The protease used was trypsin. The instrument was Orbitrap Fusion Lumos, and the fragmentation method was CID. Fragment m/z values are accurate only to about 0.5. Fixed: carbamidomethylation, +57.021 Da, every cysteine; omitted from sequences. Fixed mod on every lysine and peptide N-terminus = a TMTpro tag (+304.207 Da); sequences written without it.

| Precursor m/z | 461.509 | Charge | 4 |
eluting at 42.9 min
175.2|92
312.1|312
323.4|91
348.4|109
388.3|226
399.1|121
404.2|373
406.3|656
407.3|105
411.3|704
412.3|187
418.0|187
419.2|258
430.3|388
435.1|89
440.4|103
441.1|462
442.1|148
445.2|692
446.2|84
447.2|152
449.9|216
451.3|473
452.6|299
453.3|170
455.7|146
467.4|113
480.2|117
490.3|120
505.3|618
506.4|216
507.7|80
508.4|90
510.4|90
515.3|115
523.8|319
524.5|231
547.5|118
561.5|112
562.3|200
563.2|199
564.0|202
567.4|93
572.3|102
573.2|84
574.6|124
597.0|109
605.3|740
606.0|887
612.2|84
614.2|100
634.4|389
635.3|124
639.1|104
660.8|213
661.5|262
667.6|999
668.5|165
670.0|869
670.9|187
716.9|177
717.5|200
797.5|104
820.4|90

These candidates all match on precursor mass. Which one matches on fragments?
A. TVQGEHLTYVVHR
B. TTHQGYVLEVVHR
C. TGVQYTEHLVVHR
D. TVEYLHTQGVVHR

Which one? D, TVEYLHTQGVVHR. Count the b and y ions that match: 13 for A, 12 for B, 10 for C and 23 for D.

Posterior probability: 99%
Explained peaks: {"y1": 175.2, "y2": 312.1, "y6(2+)": 348.4, "y10(3+)": 404.2, "b1": 406.3, "b1+i": 407.3, "y3": 411.3, "y3+i": 412.3, "y8(2+)": 467.4, "b2": 505.3, "b2+i": 506.4, "y4": 510.4, "y9(2+)": 523.8, "b6(2+)": 524.5, "y5": 567.4, "y10(2+)": 605.3, "b3": 634.4, "b3+i": 635.3, "b8(2+)": 639.1, "b9(2+)": 667.6, "y11(2+)": 670.0, "b10(2+)": 716.9, "b4": 797.5}